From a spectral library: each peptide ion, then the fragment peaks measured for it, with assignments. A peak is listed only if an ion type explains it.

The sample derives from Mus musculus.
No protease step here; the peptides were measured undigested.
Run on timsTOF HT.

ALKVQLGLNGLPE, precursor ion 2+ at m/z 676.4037
mz 245.115 intensity 100.0 <y2>
mz 497.809 intensity 22.6 <b10(2+)>
mz 540.354 intensity 29.5 <b5>
mz 653.435 intensity 36.5 <b6>
mz 710.458 intensity 14.2 <b7>
mz 823.536 intensity 21.4 <b8>
mz 937.583 intensity 6.4 <b9>
mz 977.588 intensity 6.0 <b10-NH3>
mz 994.607 intensity 27.7 <b10>
mz 1079.699 intensity 22.7 <a11>
mz 1090.671 intensity 20.3 <b11-NH3>
mz 1107.688 intensity 98.8 <b11>
Estimated probability: 0.99

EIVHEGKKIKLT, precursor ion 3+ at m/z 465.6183
mz 215.141 intensity 9.6 <a2>
mz 361.247 intensity 20.1 <y3>
mz 459.617 intensity 78.1 <precursor-H2O(3+)>
mz 474.331 intensity 8.9 <y4>
mz 518.321 intensity 9.3 <y9-H2O(2+)>
mz 527.326 intensity 100.0 <y9(2+)>
mz 572.845 intensity 23.9 <b10-H2O(2+)>
mz 576.859 intensity 59.3 <y10(2+)>
mz 590.294 intensity 17.7 <b5-H2O>
mz 624.390 intensity 13.3 <y11-H2O(2+)>
mz 629.395 intensity 15.6 <b11-H2O(2+)>
mz 629.888 intensity 9.7 <b11-NH3(2+)>
mz 633.413 intensity 12.5 <y11(2+)>
mz 638.396 intensity 19.4 <b11(2+)>
mz 787.541 intensity 10.1 <y7>
Estimated probability: 0.99

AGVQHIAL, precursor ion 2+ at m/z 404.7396
mz 365.195 intensity 17.0 <int(VQH)>
mz 379.209 intensity 38.5 <int(QHI)>
mz 422.216 intensity 38.4 <int(GVQH)>
mz 450.248 intensity 21.7 <int(QHIA)>
mz 453.284 intensity 21.8 <y4>
mz 476.227 intensity 18.0 <b5-NH3>
mz 478.278 intensity 35.5 <int(VQHI)>
mz 493.252 intensity 58.9 <b5>
mz 564.313 intensity 15.4 <y5-NH3>
mz 581.346 intensity 27.7 <y5>
mz 588.320 intensity 12.1 <b6-H2O>
mz 606.338 intensity 100.0 <b6>
mz 659.366 intensity 12.0 <b7-H2O>
mz 677.377 intensity 34.8 <b7>
mz 680.404 intensity 11.4 <y6>
mz 720.410 intensity 17.1 <y7-NH3>
mz 737.428 intensity 67.9 <y7>
Estimated probability: 0.99